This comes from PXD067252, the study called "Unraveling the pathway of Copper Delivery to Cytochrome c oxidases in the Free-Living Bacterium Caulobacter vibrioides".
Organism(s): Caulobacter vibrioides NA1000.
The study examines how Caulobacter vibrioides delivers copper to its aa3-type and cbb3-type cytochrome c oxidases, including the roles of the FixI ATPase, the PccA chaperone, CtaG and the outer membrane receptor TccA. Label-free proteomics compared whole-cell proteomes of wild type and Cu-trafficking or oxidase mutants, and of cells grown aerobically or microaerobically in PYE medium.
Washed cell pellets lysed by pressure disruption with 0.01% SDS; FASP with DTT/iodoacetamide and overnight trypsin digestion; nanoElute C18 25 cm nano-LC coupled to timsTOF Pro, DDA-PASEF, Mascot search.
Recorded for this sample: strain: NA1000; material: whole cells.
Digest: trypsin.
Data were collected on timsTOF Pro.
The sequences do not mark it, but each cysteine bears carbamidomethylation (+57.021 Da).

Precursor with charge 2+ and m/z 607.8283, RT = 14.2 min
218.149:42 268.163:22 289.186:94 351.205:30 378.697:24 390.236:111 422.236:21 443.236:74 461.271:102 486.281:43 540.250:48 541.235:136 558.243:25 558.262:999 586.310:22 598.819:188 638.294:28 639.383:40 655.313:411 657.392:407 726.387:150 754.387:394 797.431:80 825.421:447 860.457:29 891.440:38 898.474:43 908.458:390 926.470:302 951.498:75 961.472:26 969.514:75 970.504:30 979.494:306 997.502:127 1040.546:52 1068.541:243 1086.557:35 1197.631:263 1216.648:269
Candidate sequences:
1. RQASDPVATAAK (confidence 99%)
PTMs: none
Chemical formula: C50H87N17O18
Calculated monoisotopic mass: 1213.6415 Da
Precursor mass error: +0.5 ppm
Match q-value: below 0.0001
Protein's organism: Caulobacter vibrioides
Neutral mass: 1213.642 Da
Matched peaks: 218.149 y2, 289.186 y3, 390.236 y4, 461.271 y5, 657.392 y7, 443.236 b4, 558.262 b5, 655.313 b6, 754.387 b7, 825.421 b8, 926.470 b9, 997.502 b10, 1068.541 b11, 639.383 y7-H2O, 1040.546 y11-H2O, 540.250 b5-H2O, 541.235 b5-NH3, 638.294 b6-NH3, 908.458 b9-H2O, 979.494 b10-H2O, 726.387 a7, 898.474 a9, 969.514 a10, 598.819 precursor-H2O++, 268.163 PVA internal